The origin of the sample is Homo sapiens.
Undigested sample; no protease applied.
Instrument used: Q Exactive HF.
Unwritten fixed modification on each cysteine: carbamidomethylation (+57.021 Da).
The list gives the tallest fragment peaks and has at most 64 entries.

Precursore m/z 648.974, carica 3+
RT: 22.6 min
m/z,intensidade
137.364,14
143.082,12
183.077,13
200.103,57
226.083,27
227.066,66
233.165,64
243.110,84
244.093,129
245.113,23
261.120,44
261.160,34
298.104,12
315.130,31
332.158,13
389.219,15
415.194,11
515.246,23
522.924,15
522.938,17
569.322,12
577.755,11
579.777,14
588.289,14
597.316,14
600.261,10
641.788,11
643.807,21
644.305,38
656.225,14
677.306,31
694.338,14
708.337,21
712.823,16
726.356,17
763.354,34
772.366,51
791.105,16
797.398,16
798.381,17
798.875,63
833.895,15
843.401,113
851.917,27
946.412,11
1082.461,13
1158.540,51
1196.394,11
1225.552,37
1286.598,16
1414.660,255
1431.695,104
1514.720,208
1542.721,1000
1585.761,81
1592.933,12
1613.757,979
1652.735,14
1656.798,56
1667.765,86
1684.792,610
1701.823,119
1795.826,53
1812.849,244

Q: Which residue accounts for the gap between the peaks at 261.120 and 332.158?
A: For a gap of 71.038, the match is alanine (A), with residue mass 71.037.

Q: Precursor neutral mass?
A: Applying (m/z − 1.00728) × 3 yields 1943.900 Da.

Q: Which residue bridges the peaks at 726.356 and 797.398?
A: The two peaks differ by 71.042; this matches alanine (A), residue mass 71.037.

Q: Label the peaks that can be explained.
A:
261.120 → y2 +QN
332.158 → y3 +A
261.160 → b2 +LF
389.219 → b3 +Q
597.316 → b5 +AH
726.356 → b6 +E
797.398 → b7 +A
1158.540 → b10 +SHH
579.777 → b10++
1286.598 → b11 +Q
643.807 → b11++
1414.660 → b12 +Q
1542.721 → b13 +Q
1613.757 → b14 +A
1684.792 → b15 +A
1812.849 → b16 +Q
243.110 → y2-H2O
244.093 → y2-NH3
315.130 → y3-NH3
763.354 → b13-NH3++
798.381 → b14-H2O++
798.875 → b14-NH3++
1667.765 → b15-NH3
833.895 → b15-H2O++
1795.826 → b16-NH3
233.165 → a2
569.322 → a5
1514.720 → a13
1585.761 → a14
1656.798 → a15
143.082 → int. AA
200.103 → int. QA

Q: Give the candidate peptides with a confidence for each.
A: LFQAHEASHHQQQAAQN (secure)

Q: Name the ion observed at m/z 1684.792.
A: It is b15 at m/z 1684.792: the first 15 residues (LFQAHEASHHQQQAA), charge 1+.

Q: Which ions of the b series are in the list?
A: b2, b3, b5, b6, b7, b10, b11, b12, b13, b14, b15 and b16.